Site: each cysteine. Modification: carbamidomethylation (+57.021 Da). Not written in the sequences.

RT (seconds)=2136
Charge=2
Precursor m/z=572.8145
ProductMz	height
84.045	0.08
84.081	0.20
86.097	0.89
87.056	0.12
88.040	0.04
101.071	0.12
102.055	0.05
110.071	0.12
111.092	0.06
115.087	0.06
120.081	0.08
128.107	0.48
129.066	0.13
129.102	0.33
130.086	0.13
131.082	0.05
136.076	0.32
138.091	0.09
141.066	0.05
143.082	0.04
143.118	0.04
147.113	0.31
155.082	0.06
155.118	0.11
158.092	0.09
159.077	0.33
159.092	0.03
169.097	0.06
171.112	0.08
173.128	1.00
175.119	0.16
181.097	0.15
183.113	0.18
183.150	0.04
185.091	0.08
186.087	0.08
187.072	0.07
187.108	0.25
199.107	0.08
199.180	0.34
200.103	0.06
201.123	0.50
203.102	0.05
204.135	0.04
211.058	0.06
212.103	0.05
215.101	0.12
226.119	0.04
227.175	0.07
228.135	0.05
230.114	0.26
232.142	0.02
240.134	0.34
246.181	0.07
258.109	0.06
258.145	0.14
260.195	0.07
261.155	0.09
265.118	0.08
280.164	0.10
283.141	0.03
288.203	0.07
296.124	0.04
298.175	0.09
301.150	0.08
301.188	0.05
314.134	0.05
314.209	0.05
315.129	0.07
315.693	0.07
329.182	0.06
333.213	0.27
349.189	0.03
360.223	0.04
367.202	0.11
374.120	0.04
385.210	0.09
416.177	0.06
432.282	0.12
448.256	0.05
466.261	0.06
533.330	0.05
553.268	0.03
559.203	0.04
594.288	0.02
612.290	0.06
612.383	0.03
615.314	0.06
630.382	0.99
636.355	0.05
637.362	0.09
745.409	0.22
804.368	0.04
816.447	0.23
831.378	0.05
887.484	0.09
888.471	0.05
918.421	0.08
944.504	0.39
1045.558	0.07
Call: VTGAADPTVSVK 99%
Precursor error: +0.8 ppm
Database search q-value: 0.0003
Neutral mass: 1143.614 Da
Labelled peaks: immonium K-NH3 84.081 | immonium D 88.040 | y(1)-H2O+ 129.102 | y(1)-NH3+ 130.086 | y(1)+ 147.113 | a(2)+ 173.128 | b(2)-H2O+ 183.113 | GAA internal 200.103 | b(2)+ 201.123 | TGA-H2O internal 212.103 | TGA internal 230.114 | b(3)-H2O+ 240.134 | y(2)+ 246.181 | AAD internal 258.109 | b(3)+ 258.145 | PTV-H2O internal 280.164 | DPT-H2O internal 296.124 | PTV internal 298.175 | TGAA internal 301.150 | a(4)+ 301.188 | DPT internal 314.134 | GAAD internal 315.129 | y(6)++ 315.693 | b(4)+ 329.182 | y(3)+ 333.213 | PTVS internal 385.210 | y(4)+ 432.282 | y(5)+ 533.330 | b(7)-H2O+ 594.288 | y(6)+ 630.382 | y(7)+ 745.409 | y(8)+ 816.447 | y(9)+ 887.484 | y(10)+ 944.504 | y(11)+ 1045.558

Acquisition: Protein cleavage by trypsin. The data come from Q Exactive HF.